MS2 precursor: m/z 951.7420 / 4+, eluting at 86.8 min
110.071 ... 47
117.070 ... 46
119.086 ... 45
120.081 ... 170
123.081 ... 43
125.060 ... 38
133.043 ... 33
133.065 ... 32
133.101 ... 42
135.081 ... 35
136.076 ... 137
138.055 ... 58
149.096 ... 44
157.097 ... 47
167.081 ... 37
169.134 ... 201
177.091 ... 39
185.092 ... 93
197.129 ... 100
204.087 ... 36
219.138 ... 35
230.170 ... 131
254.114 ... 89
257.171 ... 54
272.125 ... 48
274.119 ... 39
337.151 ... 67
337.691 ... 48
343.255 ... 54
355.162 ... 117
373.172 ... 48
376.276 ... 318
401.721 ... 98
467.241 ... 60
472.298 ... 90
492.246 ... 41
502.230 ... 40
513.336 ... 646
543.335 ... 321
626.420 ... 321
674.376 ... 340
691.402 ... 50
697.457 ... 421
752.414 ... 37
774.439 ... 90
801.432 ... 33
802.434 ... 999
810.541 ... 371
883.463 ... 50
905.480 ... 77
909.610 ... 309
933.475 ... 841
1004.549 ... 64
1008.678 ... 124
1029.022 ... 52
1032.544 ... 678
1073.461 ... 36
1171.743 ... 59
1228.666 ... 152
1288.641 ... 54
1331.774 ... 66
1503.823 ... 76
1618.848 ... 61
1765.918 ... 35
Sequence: [TMT6plex]-IEAMQMVPVPSSTFGSFFDGDC[Carbamidomethyl]YVVLAIHK[TMT6plex]
Chance of being right: 99%
Could also be: none in contention
Modifications: a TMT 6/10/11-plex tag on the N-terminus, carbamidomethylation on C22 and a TMT 6/10/11-plex tag on K30 | Theoretical neutral mass: 3802.9178 Da | Bond coverage: 21 of 29 | Protein: Villin-1 (Vil1, Q62468) | Protein positions: 24-53 | Taxon: Mus musculus | Order not shown by the fragments: P8-V9, P10-F14, G15-F17, G20-D21
Fragment assignments:
mz,ion
110.071,imm. H
120.081,imm. F
133.043,imm. C(cam)
136.076,imm. Y
157.097,int PS-CO
167.081,int PS-H2O
169.134,int VP-CO
185.092,int PS
197.129,int VP
230.170,cleaved tag
254.114,int PSS-H2O
257.171,y2 2+
272.125,int PSS
343.255,b1
373.172,int PSST
376.276,y1
472.298,b2
513.336,y2
543.335,b3
626.420,y3
674.376,b4
697.457,y4
752.414,y11 2+
774.439,a5
802.434,b5
810.541,y5
883.463,y13 2+
905.480,a6
909.610,y6
933.475,b6
1004.549,a7
1008.678,y7
1029.022,y16 2+
1032.544,b7
1171.743,y8
1228.666,b9
1288.641,y21 2+
1331.774,y9
1503.823,y11
1618.848,y12
1765.918,y13

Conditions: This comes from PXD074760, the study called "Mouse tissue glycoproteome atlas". The sample was taken from Mus musculus. Sample conditions: strain: C57BL/6N; material: small intestine; extract: glycopeptide enriched (ZIC-HILIC); sex: 5 male and 5 female mice plus pooled reference in one TMT set. enzyme=trypsin. Acquisition: HCD on Orbitrap Exploris 240.